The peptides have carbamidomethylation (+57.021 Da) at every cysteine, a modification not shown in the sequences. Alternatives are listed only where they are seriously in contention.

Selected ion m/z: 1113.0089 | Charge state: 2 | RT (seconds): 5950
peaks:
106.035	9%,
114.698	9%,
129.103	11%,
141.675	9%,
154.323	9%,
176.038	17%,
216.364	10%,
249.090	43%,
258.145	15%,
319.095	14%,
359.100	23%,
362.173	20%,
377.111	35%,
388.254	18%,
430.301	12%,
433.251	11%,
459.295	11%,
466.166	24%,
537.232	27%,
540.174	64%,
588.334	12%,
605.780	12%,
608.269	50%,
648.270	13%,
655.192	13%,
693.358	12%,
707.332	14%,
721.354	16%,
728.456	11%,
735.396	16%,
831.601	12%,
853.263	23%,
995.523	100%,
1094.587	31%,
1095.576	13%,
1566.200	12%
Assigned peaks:
388.254: y3 +IQK
459.295: y4 +A
588.334: y5 +E
735.396: y6 +F
995.523: y8 +PY
1094.587: y9 +V
176.038: b1 +[Formyl]-M[Oxidation]
377.111: b3 +SN
540.174: b4 +Y
655.192: b5 +D
129.103: y1-H2O
258.145: y2-NH3
359.100: b3-H2O
853.263: b7-H2O
537.232: internal PYFE
608.269: internal PYFEA
721.354: internal PYFEAI
Putative peptide: [Formyl]-M[Oxidation]SNYDTDLFVPYFEAIQK
Assignment confidence: strong, 90%
Error: -0.1 ppm
Matched intensity: 64%
Bonds covered: 10 of 17
From protein: Alanine--tRNA ligase, cytoplasmic (AARS1, P49588)
Protein's organism: Homo sapiens
Observed mass: 2224.003 Da
Stretches of unproven order: S2-N3, T6-F9, P11-Y12, I16-K18

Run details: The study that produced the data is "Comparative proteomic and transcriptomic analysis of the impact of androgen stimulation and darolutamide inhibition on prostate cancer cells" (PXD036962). Sampled organism(s): Homo sapiens. The sample: strain: VCaP; material: prostate cancer cell line. Digestion protease: trypsin. Instrument used: Q Exactive Plus. Fragmentation used: HCD.